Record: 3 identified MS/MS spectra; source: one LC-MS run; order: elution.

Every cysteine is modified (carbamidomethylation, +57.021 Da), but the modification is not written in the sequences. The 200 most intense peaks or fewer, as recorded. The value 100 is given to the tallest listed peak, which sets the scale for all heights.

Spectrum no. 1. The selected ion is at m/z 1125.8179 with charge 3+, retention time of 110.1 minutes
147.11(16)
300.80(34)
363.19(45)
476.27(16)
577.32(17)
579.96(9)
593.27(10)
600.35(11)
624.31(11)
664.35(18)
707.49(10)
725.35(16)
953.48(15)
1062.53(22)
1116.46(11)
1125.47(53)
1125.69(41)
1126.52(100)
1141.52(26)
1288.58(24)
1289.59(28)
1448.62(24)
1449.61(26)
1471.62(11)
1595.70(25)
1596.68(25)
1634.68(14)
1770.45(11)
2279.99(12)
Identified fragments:
y1 147.11
y3 363.19
y4 476.27
y5 577.32
y6 664.35
y10 1141.52
y11 1288.58
y12 1448.62
y13 1595.70
b6 624.31
b7 725.35
b9 953.48
y11 13C 1289.59
Interpretation: KSDGVHTVETEDGDYM[Oxidation]FCFDNTFSTISEK 90%
Elemental formula: C144H211N35O55S2
Backbone bonds with an ion: 12 of 28
Protein: Transmembrane emp24 domain-containing protein 5 (Tmed5, Q6AXN3)
Observed mass: 3374.432 Da
Order not shown by the fragments: K1-H6, V8-E9, T10-M16, D20-F23, S27-E28

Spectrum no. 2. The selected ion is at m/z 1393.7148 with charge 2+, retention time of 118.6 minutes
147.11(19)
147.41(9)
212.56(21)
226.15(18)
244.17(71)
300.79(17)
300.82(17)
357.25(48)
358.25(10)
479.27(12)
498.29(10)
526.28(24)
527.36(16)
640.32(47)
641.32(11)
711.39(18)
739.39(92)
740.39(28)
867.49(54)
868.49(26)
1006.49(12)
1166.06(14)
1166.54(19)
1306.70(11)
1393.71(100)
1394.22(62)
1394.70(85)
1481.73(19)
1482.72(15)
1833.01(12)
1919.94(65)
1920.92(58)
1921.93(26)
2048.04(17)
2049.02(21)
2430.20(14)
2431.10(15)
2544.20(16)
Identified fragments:
y1 147.11
y2 244.17
y3 357.25
y5 527.36
y17 1919.94
y18 2048.04
b4 526.28
b5 640.32
b6 739.39
b7 867.49
b12 1481.73
b20²⁺ 1166.06
y2-H2O 226.15
b17-H2O²⁺ 1006.49
a6 711.39
precursor²⁺ 1393.71
internal HNVK 479.27
y3 13C 358.25
b5 13C 641.32
b6 13C 740.39
b7 13C 868.49
precursor²⁺ 13C 1394.22
b12 13C 1482.72
Interpretation: IQFHNVKPECLDAYNSLTEAVLPK 90%
Elemental formula: C125H196N32O38S
Backbone bonds with an ion: 10 of 23
Protein: Nipsnap homolog 1 (Nipsnap1, A0A8I6ALY8)
Observed mass: 2785.415 Da
Order not shown by the fragments: I1-H4, P8-D12, A13-E19

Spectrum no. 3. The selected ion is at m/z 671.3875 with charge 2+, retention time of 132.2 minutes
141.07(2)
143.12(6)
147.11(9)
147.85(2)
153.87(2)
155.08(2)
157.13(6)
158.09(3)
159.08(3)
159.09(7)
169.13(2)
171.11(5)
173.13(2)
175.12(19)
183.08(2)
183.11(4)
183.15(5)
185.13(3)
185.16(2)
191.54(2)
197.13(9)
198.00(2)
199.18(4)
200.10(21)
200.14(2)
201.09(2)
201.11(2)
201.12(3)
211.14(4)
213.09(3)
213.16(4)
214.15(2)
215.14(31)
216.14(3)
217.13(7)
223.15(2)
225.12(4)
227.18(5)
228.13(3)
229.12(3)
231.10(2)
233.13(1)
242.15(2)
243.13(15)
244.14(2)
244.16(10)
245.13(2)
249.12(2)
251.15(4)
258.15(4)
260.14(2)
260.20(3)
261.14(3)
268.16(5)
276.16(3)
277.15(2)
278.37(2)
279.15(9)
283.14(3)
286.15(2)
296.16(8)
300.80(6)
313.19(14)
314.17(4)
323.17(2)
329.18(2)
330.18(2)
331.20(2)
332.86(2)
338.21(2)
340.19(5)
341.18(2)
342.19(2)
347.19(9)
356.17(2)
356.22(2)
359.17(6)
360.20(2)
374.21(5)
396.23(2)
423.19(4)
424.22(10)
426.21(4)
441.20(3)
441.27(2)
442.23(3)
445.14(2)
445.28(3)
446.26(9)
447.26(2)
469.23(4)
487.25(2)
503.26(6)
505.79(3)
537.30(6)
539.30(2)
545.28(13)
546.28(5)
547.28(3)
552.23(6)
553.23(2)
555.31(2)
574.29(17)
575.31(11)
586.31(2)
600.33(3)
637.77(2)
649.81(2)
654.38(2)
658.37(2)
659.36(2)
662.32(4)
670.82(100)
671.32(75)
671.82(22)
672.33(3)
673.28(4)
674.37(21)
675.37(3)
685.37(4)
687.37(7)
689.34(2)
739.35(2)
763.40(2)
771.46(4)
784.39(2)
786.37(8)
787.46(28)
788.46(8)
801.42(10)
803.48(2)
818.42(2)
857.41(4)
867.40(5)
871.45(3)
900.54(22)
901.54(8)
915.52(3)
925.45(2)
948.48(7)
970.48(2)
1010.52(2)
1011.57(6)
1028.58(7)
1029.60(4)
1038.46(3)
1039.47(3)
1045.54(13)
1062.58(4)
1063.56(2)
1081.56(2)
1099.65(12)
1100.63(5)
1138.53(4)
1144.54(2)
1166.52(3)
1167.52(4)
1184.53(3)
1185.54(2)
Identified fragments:
y1 147.11
y2 276.16
y3 347.19
y4 446.26
y5 575.31
y6 674.37
y7 787.46
y8 900.54
y10 1099.65
b2 243.13
b3 314.17
b4 442.23
b5 555.31
y2-H2O 258.15
y3-H2O 329.18
y9-NH3 1011.57
y9-H2O²⁺ 505.79
b2-H2O 225.12
b3-H2O 296.16
b4-H2O 424.22
b5-H2O 537.30
a2 215.14
internal LAQ 313.19
a2 13C 216.14
b2 13C 244.14
y4 13C 447.26
y6 13C 675.37
y7 13C 788.46
y8 13C 901.54
Interpretation: ELAQLLVEVAEK 99%
Elemental formula: C60H104N14O20
Backbone bonds with an ion: 10 of 11
Protein: Apolipoprotein N (Apon, A6KSB3)
Observed mass: 1340.760 Da
Order not shown by the fragments: E1-L2
Likely also present: IAPLEEGM[Oxidation]LPFNLAEAQR, 3+, precursor 672.35. Ions: y1 175.12, b2 185.13, y3 374.21, y4 503.26, y5 574.29, y7 801.42, b8 857.41, y9 1045.54

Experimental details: The sample comes from Rattus norvegicus. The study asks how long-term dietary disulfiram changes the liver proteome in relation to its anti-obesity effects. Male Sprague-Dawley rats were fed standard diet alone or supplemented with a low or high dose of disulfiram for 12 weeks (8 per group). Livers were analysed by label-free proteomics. Proteins were digested with trypsin. The peptide ions were fragmented by HCD; the mass spectrometer was Q Exactive.